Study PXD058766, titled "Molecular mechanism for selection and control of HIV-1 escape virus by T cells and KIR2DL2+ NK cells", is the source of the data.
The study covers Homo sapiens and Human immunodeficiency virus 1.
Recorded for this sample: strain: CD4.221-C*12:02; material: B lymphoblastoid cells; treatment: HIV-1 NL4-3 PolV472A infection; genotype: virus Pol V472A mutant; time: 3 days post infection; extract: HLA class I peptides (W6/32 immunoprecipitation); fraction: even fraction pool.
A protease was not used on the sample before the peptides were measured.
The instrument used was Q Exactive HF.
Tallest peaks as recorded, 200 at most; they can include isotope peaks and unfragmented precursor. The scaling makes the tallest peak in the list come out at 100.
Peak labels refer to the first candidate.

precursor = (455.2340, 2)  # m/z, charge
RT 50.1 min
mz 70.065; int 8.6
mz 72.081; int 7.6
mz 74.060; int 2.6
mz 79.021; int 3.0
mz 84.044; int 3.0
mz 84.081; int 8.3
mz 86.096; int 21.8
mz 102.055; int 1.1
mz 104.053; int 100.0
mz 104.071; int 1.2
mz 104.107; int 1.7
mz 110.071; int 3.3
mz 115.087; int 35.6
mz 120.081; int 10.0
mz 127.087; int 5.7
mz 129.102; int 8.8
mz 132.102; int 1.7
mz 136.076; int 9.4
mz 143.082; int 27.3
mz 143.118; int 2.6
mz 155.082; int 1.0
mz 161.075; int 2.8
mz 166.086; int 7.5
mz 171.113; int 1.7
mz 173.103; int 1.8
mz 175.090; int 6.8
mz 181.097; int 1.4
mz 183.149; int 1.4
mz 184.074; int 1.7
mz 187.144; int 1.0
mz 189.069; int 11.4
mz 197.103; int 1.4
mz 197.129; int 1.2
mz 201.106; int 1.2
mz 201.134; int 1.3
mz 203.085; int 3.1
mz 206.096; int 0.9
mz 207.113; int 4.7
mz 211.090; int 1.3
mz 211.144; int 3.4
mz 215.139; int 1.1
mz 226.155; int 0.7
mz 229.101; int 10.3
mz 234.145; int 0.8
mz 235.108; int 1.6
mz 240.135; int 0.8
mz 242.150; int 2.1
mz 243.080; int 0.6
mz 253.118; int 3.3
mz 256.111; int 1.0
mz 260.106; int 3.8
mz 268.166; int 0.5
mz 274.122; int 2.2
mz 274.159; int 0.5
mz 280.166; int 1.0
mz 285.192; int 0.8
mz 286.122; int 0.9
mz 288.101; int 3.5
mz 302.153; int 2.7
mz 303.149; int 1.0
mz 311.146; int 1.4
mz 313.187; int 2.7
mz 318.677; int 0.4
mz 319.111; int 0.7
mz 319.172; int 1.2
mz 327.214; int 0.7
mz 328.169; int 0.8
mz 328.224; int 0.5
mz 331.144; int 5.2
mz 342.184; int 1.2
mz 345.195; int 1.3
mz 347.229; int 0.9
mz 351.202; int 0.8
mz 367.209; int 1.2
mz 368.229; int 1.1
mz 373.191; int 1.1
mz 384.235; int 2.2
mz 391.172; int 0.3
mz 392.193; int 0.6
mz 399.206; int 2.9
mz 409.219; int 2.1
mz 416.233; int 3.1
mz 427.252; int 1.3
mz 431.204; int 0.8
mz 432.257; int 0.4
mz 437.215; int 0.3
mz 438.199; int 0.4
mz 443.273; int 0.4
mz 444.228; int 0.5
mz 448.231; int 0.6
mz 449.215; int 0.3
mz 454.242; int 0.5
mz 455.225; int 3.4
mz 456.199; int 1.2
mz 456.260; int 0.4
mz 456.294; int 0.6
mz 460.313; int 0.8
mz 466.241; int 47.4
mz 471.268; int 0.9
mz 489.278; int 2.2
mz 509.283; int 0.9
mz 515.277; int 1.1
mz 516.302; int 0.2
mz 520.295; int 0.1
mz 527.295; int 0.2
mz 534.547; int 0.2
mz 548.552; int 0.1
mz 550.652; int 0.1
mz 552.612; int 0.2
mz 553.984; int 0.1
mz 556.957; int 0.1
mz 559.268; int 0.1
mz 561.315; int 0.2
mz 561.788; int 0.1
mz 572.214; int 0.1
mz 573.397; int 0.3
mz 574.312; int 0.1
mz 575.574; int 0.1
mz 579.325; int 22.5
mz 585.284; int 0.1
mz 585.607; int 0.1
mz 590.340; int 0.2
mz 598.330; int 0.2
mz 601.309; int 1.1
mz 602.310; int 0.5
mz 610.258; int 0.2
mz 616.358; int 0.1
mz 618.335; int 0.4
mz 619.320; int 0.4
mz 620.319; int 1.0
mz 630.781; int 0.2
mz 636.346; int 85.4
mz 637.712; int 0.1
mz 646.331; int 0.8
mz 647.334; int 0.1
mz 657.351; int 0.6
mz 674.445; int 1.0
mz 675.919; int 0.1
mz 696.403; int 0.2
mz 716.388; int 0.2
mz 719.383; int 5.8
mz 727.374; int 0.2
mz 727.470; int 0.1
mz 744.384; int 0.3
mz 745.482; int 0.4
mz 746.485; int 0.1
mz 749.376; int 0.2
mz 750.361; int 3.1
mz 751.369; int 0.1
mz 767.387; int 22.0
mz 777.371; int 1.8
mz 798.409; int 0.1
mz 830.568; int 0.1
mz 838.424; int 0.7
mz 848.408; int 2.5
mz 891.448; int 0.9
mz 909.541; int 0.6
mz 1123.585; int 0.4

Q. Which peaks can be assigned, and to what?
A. imm(L/I) (86.10), imm(M) (104.05), a2 (115.09), imm(F) (120.08), b2 (143.08), int. GL-CO (143.12), int. MG-CO (161.08), y1 (166.09), int. GL (171.11), int. AM-CO (175.09), int. MG (189.07), int. AM (203.09), y2-H2O (235.11), y2 (253.12), b3-H2O (256.11), int. AMG (260.11), b3 (274.12), int. MGL (302.15), a4 (303.15), y6++ (318.68), int. LGR (327.21), b4 (331.14), int. AMGL (373.19), int. GLGR (384.24), y3-NH3 (392.19), y3 (409.22), a5 (416.23), b5 (444.23), y4-H2O (448.23), y4-NH3 (449.22), y4 (466.24), y5-H2O (561.32), y5 (579.33), y6-H2O (618.34), y6-NH3 (619.32), y6 (636.35), b7 (657.35), a8 (716.39), b8 (744.38), y7-H2O (749.38), y7-NH3 (750.36), y7-NH3 iso1 (751.37), y7 (767.39), y8 (838.42)

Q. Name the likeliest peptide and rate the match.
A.
1) AAMGLGRSF (confidence 0.99)